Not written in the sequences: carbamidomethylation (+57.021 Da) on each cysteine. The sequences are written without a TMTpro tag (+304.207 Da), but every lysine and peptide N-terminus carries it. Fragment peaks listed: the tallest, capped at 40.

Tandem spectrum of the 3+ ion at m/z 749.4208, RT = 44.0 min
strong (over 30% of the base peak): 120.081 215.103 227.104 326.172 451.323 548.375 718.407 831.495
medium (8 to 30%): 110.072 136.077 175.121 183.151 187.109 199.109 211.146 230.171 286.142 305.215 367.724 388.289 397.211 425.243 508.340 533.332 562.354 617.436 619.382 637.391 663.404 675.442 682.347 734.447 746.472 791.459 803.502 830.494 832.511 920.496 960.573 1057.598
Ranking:
  LDANIPEVAVEGPEGK - probable, 90%
Modified residues: only the fixed ones
Molecular formula: C87[13C]14H166N20[15N]4O32
Precursor mass error: -2.0 ppm
Intensity explained: 49%
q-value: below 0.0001
Source protein: AHNAK nucleoprotein (Ahnak, E9Q616)
Residues whose order the peaks leave open: L1-D2, A3-N4, P6-E7, V8-V10
Fragment ions:
internal VEG	286.142
tag ion	305.215
internal PEV	326.172
y4^2+	367.724
internal PEVA	397.211
y1	451.323
y2	508.340
b2	533.332
y3-H2O	619.382
y3	637.391
b4	718.407
y4	734.447
y5	791.459
a5	803.502
b5	831.495
y6	920.496
b7	1057.598

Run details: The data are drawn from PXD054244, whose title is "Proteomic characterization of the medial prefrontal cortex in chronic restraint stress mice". This sample is of Mus musculus origin. Medial prefrontal cortex lysed in SDS buffer with protease inhibitors, reduced with DTT, alkylated with iodoacetamide, acetone precipitated, digested, TMT labelled; LC-MS/MS on Orbitrap Fusion Lumos. For digestion, trypsin was used. For these measurements the instrument was Orbitrap Fusion Lumos.